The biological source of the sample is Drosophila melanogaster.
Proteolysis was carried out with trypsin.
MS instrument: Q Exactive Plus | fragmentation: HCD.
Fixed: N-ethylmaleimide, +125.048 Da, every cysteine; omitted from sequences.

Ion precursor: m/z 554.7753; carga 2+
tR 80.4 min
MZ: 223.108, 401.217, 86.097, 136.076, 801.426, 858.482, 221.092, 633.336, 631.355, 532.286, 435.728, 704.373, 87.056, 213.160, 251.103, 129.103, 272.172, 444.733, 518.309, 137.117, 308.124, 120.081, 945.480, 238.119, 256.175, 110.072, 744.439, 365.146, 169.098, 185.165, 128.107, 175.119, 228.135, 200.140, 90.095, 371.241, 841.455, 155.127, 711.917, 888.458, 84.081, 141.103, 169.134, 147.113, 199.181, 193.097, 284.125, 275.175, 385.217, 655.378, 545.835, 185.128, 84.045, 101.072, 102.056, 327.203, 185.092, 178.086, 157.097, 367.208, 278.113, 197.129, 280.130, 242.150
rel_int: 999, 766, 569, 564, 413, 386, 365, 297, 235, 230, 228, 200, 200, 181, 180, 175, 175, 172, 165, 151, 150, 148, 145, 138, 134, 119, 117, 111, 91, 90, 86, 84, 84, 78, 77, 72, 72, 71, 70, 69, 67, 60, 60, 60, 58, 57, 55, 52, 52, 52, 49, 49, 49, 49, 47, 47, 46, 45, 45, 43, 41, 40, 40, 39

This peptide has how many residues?
It has 10 residues.

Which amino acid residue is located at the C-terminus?
R, that is, arginine.

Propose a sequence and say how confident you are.
YGSPADFVPR - 0.99

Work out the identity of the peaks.
y1 175.119
y2 272.172
y3 371.241
y4 518.309
y5 633.336
y6 704.373
y7 801.426
y7²⁺ 401.217
y8 888.458
y8²⁺ 444.733
y9 945.480
b2 221.092
b3 308.124
y8-H2O²⁺ 435.728
a2 193.097
a3 280.130
int(PA-CO) 141.103
int(SP-CO) 157.097
int(PA) 169.098
int(VP-CO) 169.134
int(SP) 185.092
int(VP) 197.129
int(PAD) 284.125
imm. F 120.081
imm. Y 136.076

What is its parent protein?
Tubulin-specific chaperone E (Tbce, A1Z6J5), residues 427 to 436.

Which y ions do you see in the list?
y1, y2, y3, y4, y5, y6, y7, y8 and y9.

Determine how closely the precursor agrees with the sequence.
From the calculated m/z, 554.7747, an error of +1.0 ppm follows.

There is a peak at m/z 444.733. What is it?
m/z 444.733 = y8²⁺; the last 8 residues (SPADFVPR), charge 2+.